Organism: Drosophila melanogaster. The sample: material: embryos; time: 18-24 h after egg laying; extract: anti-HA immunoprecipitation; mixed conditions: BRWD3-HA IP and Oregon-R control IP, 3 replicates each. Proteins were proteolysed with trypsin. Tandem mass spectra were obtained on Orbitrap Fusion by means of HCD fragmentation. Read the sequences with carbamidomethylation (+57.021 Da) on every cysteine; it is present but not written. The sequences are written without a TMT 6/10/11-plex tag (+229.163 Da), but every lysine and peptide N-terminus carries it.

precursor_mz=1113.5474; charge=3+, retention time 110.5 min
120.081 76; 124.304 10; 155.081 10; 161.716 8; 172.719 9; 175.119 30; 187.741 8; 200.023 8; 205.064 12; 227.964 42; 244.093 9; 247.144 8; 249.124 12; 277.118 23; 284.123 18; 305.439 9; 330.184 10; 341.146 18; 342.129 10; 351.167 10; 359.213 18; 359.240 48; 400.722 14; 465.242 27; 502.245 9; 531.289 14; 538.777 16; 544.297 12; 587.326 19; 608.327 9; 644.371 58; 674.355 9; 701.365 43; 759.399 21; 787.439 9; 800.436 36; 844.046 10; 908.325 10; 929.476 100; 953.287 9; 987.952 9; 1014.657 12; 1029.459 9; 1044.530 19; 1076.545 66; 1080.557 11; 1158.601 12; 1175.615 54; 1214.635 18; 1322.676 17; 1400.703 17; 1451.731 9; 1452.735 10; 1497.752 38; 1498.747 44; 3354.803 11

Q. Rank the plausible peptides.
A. EVENVEFVFEVM[+15.9949]GSPGEGIDAVDLGDALR, probability 0.99

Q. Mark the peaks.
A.
ion	m/z
imm. F	120.08
internal PG	155.08
y1	175.12
internal M[+15.9949]G	205.06
internal EN	244.09
internal FV	247.14
internal EF-CO	249.12
internal EF	277.12
internal PGE	284.12
internal PGEG	341.15
b1	359.21
y3	359.24
y5	531.29
b3	587.33
y6	644.37
b4	701.37
y7	759.40
b5	800.44
b6	929.48
y10	1044.53
b7	1076.55
b8	1175.62
y12	1214.64
b9	1322.68
y14	1400.70
b10	1451.73
b10+i	1452.74
y15	1497.75
y15+i	1498.75

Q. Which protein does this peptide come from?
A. Myosin light chain alkali (Mlc1, P06742), residues 8 to 36 (other genes whose proteins hold it: 1).